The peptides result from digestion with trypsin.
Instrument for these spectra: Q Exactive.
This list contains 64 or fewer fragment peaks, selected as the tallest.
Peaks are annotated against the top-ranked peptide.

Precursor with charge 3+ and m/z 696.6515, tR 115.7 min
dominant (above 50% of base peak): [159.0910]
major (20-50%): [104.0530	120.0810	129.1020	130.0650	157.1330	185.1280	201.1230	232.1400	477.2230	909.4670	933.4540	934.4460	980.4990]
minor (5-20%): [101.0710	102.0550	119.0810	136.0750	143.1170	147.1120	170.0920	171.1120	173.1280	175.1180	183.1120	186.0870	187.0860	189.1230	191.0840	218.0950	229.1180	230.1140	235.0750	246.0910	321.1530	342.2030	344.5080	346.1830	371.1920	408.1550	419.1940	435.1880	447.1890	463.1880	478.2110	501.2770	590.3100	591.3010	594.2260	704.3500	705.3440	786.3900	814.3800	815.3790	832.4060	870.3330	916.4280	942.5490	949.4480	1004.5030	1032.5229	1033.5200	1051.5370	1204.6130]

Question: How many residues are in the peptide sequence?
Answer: It has 17 residues.

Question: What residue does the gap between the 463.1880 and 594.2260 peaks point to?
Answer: The spacing comes out at 131.0380. That corresponds to methionine (M), residue mass 131.0405.

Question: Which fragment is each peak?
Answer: y1 = 175.1180, y2 = 232.1400, y3 = 346.1830, y4 = 477.2230, y5 = 590.3100, y6 = 704.3500, y7 = 832.4060, y8 = 933.4540, y9 = 1032.5229, b2 = 235.0750, b4 = 463.1880, b5 = 594.2260, b7 = 870.3330, y7-NH3 = 815.3790, y8-NH3 = 916.4280, a4 = 435.1880, internal MFE = 408.1550, internal SDIM = 447.1890, Imm-Q = 101.0710, Imm-E = 102.0550, Imm-M = 104.0530, Imm-F = 120.0810, Imm-W = 159.0910, y9 isotope = 1033.5200

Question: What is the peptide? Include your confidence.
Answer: M(+15.99)SDIMFEWVTQNIMNGR (fairly confident, 90%) or MSDIM(+15.99)FEWVTQNIMNGR (doubtful, 10%)
Too few site-determining ions to place the modification firmly.

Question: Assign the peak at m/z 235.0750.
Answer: m/z 235.0750 corresponds to b2, i.e. the first 2 residues (MS), charge 1+.

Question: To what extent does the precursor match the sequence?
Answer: Expected m/z 696.6498; deviation +2.5 ppm.

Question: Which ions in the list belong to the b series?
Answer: b2, b4, b5 and b7.

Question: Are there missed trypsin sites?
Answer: Missed cleavages: none.